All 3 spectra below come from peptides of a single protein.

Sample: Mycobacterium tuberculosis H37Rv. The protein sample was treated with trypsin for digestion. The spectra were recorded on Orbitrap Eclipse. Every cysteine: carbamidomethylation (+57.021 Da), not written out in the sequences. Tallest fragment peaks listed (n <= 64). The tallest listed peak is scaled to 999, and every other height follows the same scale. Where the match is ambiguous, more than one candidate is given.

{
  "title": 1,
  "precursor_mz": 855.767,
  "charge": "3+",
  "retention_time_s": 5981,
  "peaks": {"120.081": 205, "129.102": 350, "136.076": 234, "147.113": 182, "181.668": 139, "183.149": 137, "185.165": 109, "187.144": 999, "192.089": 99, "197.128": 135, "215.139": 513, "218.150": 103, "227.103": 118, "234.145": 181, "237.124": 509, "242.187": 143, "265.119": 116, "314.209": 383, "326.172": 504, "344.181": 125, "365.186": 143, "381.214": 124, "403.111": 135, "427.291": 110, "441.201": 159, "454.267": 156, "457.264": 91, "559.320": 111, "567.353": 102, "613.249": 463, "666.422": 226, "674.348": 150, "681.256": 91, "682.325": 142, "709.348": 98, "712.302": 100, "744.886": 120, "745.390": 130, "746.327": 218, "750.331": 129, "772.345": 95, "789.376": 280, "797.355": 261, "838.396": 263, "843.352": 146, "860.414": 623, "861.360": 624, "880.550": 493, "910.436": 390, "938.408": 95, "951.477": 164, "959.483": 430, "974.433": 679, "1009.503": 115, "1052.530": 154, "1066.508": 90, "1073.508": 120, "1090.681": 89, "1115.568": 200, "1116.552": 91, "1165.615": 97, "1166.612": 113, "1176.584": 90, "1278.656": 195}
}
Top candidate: TIVLKPEVPLDDGDVIDSM[Oxidation]FMSK
Reliability: 95%
Matched peaks: [(120.081, "immonium F"), (129.102, "y1-H2O"), (147.113, "y1"), (187.144, "a2"), (197.128, "b2-H2O"), (215.139, "b2"), (234.145, "y2"), (314.209, "b3"), (326.172, "internal-PEV"), (365.186, "y3"), (403.111, "internal-DDGD"), (427.291, "b4"), (441.201, "internal-PLDD"), (454.267, "internal-KPEV"), (613.249, "internal-PLDDGD"), (682.325, "y6-CH4SO"), (746.327, "y6"), (797.355, "y7-CH4SO"), (880.550, "b8"), (910.436, "y8-CH4SO"), (974.433, "y8"), (1009.503, "y9-CH4SO"), (1073.508, "y9"), (1090.681, "b10")]

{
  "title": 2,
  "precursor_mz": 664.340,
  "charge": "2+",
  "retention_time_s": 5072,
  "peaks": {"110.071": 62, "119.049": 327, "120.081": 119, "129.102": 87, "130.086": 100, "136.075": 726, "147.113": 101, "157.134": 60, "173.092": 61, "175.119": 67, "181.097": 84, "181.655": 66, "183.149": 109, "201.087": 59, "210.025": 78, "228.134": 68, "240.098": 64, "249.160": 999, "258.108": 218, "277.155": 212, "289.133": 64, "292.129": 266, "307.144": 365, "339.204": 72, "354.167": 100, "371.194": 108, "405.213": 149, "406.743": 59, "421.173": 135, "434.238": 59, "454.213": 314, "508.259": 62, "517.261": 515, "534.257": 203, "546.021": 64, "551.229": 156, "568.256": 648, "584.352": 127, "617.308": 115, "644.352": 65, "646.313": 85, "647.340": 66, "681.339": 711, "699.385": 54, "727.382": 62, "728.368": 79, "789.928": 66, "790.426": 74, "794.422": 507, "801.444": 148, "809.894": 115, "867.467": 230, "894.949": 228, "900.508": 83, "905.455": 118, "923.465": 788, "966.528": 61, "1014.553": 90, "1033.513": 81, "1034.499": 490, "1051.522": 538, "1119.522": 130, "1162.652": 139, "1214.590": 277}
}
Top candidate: IYQEIINFCK
Reliability: 99%
Matched peaks: [(120.081, "immonium F"), (129.102, "y1-H2O"), (130.086, "y1-NH3"), (136.075, "immonium Y"), (147.113, "y1"), (228.134, "internal-IN"), (240.098, "internal-QE-H2O"), (249.160, "a2"), (258.108, "internal-QE"), (277.155, "b2"), (289.133, "y2-H2O"), (292.129, "internal-YQ"), (307.144, "y2"), (371.194, "internal-QEI"), (405.213, "b3"), (421.173, "internal-YQE"), (454.213, "y3"), (517.261, "y8-H2O++"), (534.257, "b4"), (551.229, "y4-NH3"), (568.256, "y4"), (647.340, "b5"), (681.339, "y5"), (794.422, "y6"), (905.455, "y7-H2O"), (923.465, "y7"), (1033.513, "y8-H2O"), (1034.499, "y8-NH3"), (1051.522, "y8"), (1214.590, "y9")]

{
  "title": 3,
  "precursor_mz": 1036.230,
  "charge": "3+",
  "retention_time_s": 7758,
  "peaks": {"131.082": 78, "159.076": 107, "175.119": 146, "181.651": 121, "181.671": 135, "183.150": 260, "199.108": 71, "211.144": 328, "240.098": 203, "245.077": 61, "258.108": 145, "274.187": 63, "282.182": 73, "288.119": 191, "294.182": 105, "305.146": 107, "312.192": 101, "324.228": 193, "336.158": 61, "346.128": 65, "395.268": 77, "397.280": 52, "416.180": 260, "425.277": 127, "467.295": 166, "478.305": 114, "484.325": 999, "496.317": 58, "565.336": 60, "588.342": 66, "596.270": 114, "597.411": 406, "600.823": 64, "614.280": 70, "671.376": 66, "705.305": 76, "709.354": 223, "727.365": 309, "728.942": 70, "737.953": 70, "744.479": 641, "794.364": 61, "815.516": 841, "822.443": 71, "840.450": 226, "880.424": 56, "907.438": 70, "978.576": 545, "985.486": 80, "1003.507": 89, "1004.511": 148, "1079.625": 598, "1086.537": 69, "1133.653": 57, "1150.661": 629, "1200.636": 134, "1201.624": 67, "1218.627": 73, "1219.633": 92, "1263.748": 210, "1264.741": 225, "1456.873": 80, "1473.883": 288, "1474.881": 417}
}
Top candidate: SAEQPTIIYTLTDEAPLLATYAFLPIVR
Reliability: 99%
Matched peaks: [(131.082, "a2"), (159.076, "b2"), (175.119, "y1"), (183.150, "internal-PL-CO"), (199.108, "internal-PT"), (211.144, "internal-PL"), (240.098, "internal-EQ-H2O"), (245.077, "internal-DE"), (258.108, "internal-EQ"), (274.187, "y2"), (282.182, "internal-APL"), (288.119, "b3"), (294.182, "internal-PTI-H2O"), (312.192, "internal-PTI"), (324.228, "internal-PLL"), (336.158, "internal-ATY"), (395.268, "internal-APLL"), (416.180, "b4"), (425.277, "internal-PTII"), (467.295, "y4-NH3"), (484.325, "y4"), (496.317, "internal-PLLAT"), (588.342, "internal-PTIIY"), (596.270, "b6-H2O"), (597.411, "y5"), (614.280, "b6"), (709.354, "b7-H2O"), (727.365, "b7"), (728.942, "y13-NH3++"), (744.479, "y6"), (815.516, "y7"), (822.443, "b8-H2O"), (840.450, "b8"), (978.576, "y8"), (1003.507, "b9"), (1079.625, "y9"), (1086.537, "b10-H2O"), (1150.661, "y10"), (1263.748, "y11"), (1264.741, "y11 isotope"), (1456.873, "y13-NH3"), (1473.883, "y13"), (1474.881, "y13 isotope")]

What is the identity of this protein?
Isocitrate dehydrogenase [NADP] 2 (icd-2, O53611).

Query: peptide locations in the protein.
SAEQPTIIYTLTDEAPLLATYAFLPIVR (2-29), TIVLKPEVPLDDGDVIDSMFMSK (209-231), IYQEIINFCK (387-396).

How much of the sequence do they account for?
Sequence coverage: 61/745 residues, 8%.